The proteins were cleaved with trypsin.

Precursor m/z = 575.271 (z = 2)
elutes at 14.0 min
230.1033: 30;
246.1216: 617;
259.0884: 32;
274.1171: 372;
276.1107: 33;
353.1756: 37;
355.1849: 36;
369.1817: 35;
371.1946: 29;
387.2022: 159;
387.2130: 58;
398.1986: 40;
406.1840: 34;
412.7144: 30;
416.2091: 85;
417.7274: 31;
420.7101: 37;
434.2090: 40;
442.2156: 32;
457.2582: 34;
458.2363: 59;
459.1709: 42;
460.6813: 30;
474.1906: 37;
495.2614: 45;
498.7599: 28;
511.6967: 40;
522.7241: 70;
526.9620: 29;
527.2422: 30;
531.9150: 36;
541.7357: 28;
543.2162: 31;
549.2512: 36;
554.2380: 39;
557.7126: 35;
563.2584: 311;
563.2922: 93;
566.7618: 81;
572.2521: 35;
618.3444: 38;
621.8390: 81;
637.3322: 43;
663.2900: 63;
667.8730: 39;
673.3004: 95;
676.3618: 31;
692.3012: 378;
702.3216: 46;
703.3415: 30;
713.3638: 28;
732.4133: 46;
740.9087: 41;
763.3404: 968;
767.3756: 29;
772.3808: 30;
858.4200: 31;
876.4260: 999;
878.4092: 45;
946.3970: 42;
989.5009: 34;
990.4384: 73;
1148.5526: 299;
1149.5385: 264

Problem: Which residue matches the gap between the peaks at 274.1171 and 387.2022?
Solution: That is a gap of 113.0851, so it matches leucine or isoleucine (L/I) (residue mass 113.0841).

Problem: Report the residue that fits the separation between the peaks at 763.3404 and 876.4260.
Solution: That is a gap of 113.0856, so it matches leucine or isoleucine (L/I) (residue mass 113.0841).

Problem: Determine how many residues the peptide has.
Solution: It has 10 residues.

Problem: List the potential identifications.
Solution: C[+57.0215]IIAEEETGK (confidence 0.99)

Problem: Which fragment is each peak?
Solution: 246.1216 = a2; 259.0884 = int. EE; 274.1171 = b2; 387.2022 = b3; 416.2091 = y4-H2O; 458.2363 = b4; 495.2614 = y9++; 563.2584 = y5; 566.7618 = parent-NH3++; 692.3012 = y6; 763.3404 = y7; 858.4200 = y8-H2O; 876.4260 = y8; 946.3970 = b8; 989.5009 = y9; 1149.5385 = parent

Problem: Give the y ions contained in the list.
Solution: y5, y6, y7, y8 and y9.